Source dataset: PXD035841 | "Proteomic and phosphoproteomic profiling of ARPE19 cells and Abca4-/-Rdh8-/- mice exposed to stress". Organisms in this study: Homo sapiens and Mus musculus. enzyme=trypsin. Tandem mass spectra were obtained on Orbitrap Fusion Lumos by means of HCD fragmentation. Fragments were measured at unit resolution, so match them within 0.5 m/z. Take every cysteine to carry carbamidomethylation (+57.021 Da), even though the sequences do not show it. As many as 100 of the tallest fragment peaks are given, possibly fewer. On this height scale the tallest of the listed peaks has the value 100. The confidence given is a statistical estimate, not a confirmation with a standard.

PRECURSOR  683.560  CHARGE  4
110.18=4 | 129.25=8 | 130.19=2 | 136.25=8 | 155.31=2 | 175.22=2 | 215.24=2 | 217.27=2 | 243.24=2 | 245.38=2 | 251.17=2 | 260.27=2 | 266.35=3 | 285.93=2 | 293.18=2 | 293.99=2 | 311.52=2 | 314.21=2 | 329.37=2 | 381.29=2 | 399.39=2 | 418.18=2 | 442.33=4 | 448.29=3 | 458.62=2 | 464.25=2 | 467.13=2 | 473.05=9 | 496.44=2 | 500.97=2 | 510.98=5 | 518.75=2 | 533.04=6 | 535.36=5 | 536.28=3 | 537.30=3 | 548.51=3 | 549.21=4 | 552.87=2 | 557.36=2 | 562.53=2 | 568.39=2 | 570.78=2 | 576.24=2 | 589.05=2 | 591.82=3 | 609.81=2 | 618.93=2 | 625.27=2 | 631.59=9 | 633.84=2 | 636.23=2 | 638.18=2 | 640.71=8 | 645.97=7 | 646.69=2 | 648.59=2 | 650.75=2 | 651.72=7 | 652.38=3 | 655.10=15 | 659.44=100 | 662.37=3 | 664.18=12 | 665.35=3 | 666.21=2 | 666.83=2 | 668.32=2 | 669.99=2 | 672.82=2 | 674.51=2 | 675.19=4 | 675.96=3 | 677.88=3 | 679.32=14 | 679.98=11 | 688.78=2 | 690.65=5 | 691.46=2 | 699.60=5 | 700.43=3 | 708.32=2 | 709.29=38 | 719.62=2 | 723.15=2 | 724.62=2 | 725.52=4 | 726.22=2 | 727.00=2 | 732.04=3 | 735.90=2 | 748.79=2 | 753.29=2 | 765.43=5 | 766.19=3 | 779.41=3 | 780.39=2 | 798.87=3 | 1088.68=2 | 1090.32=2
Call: KMS(+79.97)IQEYELIHQDKEDESCLR - good, 95%
Elemental formula: C111H180N31O43PS2
Calculated mass: 2730.2030 Da
Bonds covered: 7 of 20
From protein: Phosducin (Pdc, Q9QW08)
Position in protein: 69-89
Organism: Mus musculus
Observed mass: 2730.211 Da
Assigned peaks: Imm-H (110.18); Imm-Y (136.25); y1 (175.22); b2 (260.27); b4-98 (442.33); y3 (448.29); y11^3 (473.05); y4 (535.36); y10-18^2 or y10-17^2 (631.59); precursor-98^4 (659.44); y5 (664.18); y5 M+1 (665.35); b11-98^2 (677.88); precursor-18^4 (679.32); y11^2 (709.29); y12^2 (765.43)